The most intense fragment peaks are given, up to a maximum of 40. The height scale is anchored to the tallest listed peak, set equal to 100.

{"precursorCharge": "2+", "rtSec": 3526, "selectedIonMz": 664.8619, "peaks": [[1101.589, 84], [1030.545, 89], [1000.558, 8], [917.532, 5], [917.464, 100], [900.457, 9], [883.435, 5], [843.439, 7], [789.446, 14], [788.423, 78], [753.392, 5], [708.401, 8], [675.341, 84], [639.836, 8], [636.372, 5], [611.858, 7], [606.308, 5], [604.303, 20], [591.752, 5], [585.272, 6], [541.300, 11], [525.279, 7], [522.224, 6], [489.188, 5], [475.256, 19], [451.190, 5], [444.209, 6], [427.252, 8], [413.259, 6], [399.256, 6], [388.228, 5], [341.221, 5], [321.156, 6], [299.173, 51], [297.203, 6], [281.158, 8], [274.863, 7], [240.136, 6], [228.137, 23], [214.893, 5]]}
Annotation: b2 228.137 | b3-H2O 281.158 | b3 299.173 | y3 388.228 | LALE internal 427.252 | y4 475.256 | b5 541.300 | y5 604.303 | b6-H2O 636.372 | y6 675.341 | b7-NH3 708.401 | y7 788.423 | y8 917.464 | y9 1030.545 | y10 1101.589
Top candidate: NLALELAESNVR (confidence 0.99)
PTMs: none | Formula: C56H97N17O20 | Explained intensity: 79% | Backbone bonds with an ion: 8 of 11 | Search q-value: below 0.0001 | Species: Bos taurus

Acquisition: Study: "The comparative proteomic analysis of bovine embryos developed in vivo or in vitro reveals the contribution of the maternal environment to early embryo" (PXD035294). The biological material was derived from Bos taurus. enzyme=trypsin. What were the spectra measured on? timsTOF.